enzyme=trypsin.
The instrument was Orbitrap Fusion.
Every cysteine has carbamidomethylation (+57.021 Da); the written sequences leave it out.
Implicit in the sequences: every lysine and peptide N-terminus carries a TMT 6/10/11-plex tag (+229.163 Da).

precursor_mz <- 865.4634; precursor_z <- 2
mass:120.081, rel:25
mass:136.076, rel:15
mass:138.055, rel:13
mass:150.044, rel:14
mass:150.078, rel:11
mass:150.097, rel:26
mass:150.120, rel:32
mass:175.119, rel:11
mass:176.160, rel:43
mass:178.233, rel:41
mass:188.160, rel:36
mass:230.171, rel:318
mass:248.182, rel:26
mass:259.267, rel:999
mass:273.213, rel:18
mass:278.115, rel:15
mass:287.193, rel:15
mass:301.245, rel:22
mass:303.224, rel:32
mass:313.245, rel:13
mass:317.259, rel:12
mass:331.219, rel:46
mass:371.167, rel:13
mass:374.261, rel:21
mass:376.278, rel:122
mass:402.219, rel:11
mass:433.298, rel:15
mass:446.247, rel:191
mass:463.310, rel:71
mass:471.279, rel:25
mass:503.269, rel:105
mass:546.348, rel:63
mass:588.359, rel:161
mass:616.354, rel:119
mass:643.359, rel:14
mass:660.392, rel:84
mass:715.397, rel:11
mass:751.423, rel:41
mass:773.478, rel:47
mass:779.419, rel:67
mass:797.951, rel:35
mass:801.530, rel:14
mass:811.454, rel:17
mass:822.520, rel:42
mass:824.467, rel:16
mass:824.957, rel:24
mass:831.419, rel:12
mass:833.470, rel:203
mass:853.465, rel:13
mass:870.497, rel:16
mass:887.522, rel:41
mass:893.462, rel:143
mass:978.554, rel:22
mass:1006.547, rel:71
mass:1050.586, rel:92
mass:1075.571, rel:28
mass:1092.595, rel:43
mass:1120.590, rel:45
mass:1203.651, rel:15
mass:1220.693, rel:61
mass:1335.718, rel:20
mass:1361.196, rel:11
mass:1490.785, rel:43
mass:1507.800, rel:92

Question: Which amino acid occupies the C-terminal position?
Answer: Lysine (K).

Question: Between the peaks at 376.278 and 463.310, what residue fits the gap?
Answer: Measured gap 87.032 versus residue mass 87.032: a match to serine (S).

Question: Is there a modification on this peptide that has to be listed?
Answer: Yes, record oxidation on M9.

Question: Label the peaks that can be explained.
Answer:
y1+ +K 376.278
y2+ +S 463.310
b1+ +T 331.219
b2+ +D 446.247
b3+ +G 503.269
b4+ +I 616.354
b5+ +Y 779.419
b6+ +N 893.462
b7+ +L 1006.547
b8+ +N 1120.590
y3-CH4SO+ 546.348
y4-CH4SO+ 660.392
y5-CH4SO+ 773.478
y6-CH4SO+ 887.522
y7-CH4SO+ 1050.586
y9-CH4SO+ 1220.693
y10-CH4SO+ 1335.718
a1+ 303.224
a4+ 588.359
a5+ 751.423
a7+ 978.554
a8+ 1092.595
precursor-CH4SO++ 833.470
Y immonium 136.076
tag ion 230.171

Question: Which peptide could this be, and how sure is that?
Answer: TDGIYNLNM(+15.99)SK (prob. 0.99)

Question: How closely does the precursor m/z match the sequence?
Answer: The mass error is 0.0 ppm, as the calculated m/z is 865.4634.

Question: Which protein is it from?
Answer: Putative cytochrome bd menaquinol oxidase subunit II (ythB, O34505), residues 147 to 157.

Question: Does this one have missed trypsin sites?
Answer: Count: 0.

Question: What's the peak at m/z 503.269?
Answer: The ion b3+ gives the peak at m/z 503.269; it corresponds to the first 3 residues (TDG), charge 1+.